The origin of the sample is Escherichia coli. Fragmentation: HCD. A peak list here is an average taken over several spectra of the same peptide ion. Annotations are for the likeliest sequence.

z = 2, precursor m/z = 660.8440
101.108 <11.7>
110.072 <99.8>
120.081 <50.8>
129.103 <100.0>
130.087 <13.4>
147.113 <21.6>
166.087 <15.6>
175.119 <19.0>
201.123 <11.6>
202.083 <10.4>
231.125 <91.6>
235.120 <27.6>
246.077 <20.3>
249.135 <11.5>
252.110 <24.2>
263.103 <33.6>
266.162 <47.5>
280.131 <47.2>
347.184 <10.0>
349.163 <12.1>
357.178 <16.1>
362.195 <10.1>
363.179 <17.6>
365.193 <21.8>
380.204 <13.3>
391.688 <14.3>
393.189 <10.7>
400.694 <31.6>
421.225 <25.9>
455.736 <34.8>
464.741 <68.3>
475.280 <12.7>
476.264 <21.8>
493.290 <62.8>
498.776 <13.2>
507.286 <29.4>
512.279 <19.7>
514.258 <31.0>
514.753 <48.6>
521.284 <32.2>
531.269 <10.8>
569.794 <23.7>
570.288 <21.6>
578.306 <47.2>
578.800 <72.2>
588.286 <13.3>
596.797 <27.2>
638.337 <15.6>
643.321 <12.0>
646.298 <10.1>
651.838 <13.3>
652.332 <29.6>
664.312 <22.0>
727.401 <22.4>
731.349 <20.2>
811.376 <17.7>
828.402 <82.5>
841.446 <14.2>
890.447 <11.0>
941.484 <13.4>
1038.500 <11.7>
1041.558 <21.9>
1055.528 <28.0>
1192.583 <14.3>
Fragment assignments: a1 101.108, Imm-H 110.072, Imm-F 120.081, y1 166.087, int SL 201.123, int NS 202.083, int PH 235.120, b2-17 249.135, int HN 252.110, y2-17 263.103, b2 266.162, y2 280.131, int PHN 349.163, b3-18 362.195, b3-17 363.179, int HNL 365.193, b3 380.204, b7(2+) 421.225, b8-18(2+) 455.736, b8(2+) 464.741, b4-18 475.280, b4-17 476.264, b4 493.290, b9-18(2+) 512.279, b9(2+) 521.284, b10-17(2+) 569.794, b10-17(2+) 13C 570.288, b10(2+) 578.306, y10-17(2+) 588.286, y10(2+) 596.797, precursor-18(2+) 651.838, precursor-17(2+) 652.332, b6 727.401, y6 731.349, y7-17 811.376, y7 828.402, b7 841.446, y8 941.484, y9-17 1038.500, b9 1041.558, y9 1055.528, y10 1192.583
Peptide candidates:
#1 KHNLPHNSLNF [very high, 99%]
PTMs: none
Matched intensity: 65%
Bonds covered: 10 of 10
From protein: Fructose-bisphosphate aldolase class 2 (fbaA, P0AB71)